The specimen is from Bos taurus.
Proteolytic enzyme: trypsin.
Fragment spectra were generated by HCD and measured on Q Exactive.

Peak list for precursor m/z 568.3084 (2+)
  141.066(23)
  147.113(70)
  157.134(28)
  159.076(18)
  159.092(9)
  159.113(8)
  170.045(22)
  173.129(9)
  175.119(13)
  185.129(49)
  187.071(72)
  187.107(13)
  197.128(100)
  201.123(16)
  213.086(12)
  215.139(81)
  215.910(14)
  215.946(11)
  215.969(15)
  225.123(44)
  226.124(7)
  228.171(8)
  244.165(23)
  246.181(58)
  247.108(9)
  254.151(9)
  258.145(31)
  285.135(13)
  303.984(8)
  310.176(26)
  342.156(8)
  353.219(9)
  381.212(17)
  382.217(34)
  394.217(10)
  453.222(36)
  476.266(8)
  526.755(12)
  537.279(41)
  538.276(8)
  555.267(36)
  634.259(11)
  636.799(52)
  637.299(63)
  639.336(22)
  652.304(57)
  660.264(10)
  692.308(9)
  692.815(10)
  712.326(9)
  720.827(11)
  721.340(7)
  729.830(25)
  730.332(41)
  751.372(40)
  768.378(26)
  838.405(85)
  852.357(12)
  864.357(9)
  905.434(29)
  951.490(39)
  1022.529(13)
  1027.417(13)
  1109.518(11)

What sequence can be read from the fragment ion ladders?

Precursor neutral mass is 1134.602 Da (m/z 568.3084, charge state 2+).

y series, reading in from the C-terminus, initial value water plus a proton (19.018):
y1 175.119: +156.101 = R
y 537.279: +362.160 = unidentified residues
y 652.304: +115.025 = D
y 751.372: +99.068 = V
y 838.405: +87.033 = S
y 951.490: +113.085 = L/I
y 1022.529: +71.039 = A
What is left from the last y ion to MH+: 113.08 = L/I

From these steps alone: LALSVD{362.160}R. Leu and Ile weigh the same, so both are written L.

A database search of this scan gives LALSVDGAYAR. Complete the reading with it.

GAYA accounts for the 362.160 gap (calc. 362.159).
The peptide's calculated mass is 1134.603 Da.

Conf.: near certain, 99%
Interpreted peaks: 157.134 a2+ | 175.119 y1+ | 185.129 b2+ | 537.279 y5+ | 652.304 y6+ | 751.372 y7+ | 838.405 y8+ | 951.490 y9+ | 1022.529 y10+